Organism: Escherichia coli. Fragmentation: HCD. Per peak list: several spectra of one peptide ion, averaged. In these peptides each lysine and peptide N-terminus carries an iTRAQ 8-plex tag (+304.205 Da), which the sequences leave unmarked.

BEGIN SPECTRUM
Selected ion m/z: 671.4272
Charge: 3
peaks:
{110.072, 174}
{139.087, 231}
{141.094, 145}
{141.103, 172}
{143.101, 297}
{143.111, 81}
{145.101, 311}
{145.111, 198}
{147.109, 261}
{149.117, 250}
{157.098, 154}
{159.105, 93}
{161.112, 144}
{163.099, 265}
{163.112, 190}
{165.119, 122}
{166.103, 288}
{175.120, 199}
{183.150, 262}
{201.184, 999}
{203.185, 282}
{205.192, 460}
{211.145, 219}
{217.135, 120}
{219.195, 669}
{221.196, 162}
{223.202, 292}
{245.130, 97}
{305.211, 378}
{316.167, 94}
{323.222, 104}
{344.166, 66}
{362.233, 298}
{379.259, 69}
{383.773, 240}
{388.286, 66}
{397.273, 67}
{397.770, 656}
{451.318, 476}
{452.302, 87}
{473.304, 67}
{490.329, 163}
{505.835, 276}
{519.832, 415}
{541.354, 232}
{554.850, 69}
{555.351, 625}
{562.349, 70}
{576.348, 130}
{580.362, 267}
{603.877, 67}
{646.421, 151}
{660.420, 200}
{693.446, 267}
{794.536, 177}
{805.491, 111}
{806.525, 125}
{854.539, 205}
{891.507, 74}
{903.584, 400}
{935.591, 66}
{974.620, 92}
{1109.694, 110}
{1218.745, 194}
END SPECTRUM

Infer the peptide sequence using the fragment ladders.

The neutral mass calculated from the precursor m/z 671.4272 and charge 3+ is 2011.260 Da.

y series read C-terminus first; origin at water plus a proton (19.018):
y1 451.318: +432.300 = K(+304.21)
y2 580.362: +129.044 = E
y3 693.446: +113.084 = L/I
y4 806.525: +113.079 = L/I
y5 903.584: +97.059 = P
y6 974.620: +71.036 = A
y8 1218.745: +244.125 = a gap (could be F + P, or L/I + M, in either order)
Whole peptide (MH+) minus the last y ion: 793.52 = a gap (could be G + K(+304.21), after taking off the terminal +304.21, in either order)

In the b series, reading runs from the N-terminus and begins at a proton (1.007):
b1 362.233: +361.226 = G with the terminal +304.21
b2 794.536: +432.303 = K(+304.21)
b(n) 1109.694: +315.158 = a gap that this step does not resolve

Combined: GK[244.125 Da]APLLEK. These steps give only the mass of each gap. Read L as L or I.

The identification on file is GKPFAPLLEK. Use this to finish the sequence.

PF weighs 244.121, for the gap of 244.125.
Whole peptide: calculated 2011.260 Da, measured 2011.260.

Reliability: firm, 99%
Peak annotations:
whole tag 305.211
PFA internal 316.167
b1 362.233
b2^2+ 397.770
y1 451.318
b4^2+ 519.832
b5^2+ 555.351
y2-18 562.349
y2 580.362
b6^2+ 603.877
b7^2+ 660.420
y3 693.446
b2 794.536
y4 806.525
y5 903.584
y6 974.620
b5 1109.694
y8 1218.745